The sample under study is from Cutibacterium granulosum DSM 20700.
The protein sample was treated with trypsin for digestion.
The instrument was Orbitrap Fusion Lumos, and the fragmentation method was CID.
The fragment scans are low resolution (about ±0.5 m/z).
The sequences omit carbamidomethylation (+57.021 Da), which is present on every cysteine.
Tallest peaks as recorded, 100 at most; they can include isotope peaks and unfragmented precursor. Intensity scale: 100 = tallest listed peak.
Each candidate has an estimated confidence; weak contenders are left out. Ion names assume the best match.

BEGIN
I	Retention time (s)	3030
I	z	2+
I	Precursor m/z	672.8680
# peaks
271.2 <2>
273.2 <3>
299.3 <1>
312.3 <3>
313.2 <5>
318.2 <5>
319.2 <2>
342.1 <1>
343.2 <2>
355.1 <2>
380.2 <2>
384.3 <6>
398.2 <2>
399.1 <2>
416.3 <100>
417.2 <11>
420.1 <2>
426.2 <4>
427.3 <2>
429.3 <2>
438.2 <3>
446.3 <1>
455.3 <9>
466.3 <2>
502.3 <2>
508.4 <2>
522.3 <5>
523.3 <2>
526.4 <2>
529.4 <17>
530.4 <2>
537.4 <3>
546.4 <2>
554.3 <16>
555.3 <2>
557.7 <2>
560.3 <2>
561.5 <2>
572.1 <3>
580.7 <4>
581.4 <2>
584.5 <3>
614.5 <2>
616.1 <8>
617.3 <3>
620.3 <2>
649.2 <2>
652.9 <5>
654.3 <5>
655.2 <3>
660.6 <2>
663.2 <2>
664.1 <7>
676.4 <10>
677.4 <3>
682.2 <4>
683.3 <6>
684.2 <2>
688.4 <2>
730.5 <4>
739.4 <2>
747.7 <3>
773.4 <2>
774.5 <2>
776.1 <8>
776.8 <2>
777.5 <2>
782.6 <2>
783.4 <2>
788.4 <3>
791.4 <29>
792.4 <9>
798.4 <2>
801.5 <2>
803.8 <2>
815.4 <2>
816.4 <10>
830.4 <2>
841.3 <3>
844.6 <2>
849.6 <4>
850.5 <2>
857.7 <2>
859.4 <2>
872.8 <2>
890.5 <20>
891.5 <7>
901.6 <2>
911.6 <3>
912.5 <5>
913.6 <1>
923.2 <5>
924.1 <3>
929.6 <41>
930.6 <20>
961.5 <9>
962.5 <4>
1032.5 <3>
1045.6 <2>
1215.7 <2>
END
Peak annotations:
| m/z | ion |
|---|---|
| 416.3 | y(4) |
| 529.4 | y(5) |
| 676.4 | y(6) |
| 791.4 | y(7) |
| 890.5 | y(8) |
| 961.5 | y(9) |
| 1032.5 | y(10) |
| 313.2 | b(3) |
| 384.3 | b(4) |
| 455.3 | b(5) |
| 554.3 | b(6) |
| 816.4 | b(8) |
| 929.6 | b(9) |
| 438.2 | b(5)-NH3 |
| 537.4 | b(6)-NH3 |
| 911.6 | b(9)-H2O |
| 912.5 | b(9)-NH3 |
| 417.2 | y(4) M+1 |
| 530.4 | y(5) M+1 |
| 555.3 | b(6) M+1 |
| 677.4 | y(6) M+1 |
| 792.4 | y(7) M+1 |
| 891.5 | y(8) M+1 |
| 913.6 | b(9)-NH3 M+1 |
| 930.6 | b(9) M+1 |
| 962.5 | y(9) M+1 |
What it could be:
1. IAQAAVDFLPSGR [0.99]
Modifications: none
Mass error: +1.3 ppm
Backbone bonds with an ion: 7 of 12
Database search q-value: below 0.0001
Protein match: Lactose phosphotransferase system repressor (H641_03692, U1EZT6)
Precursor neutral mass: 1343.721 Da
Residues the ladder does not order: I1-Q3, P10-R13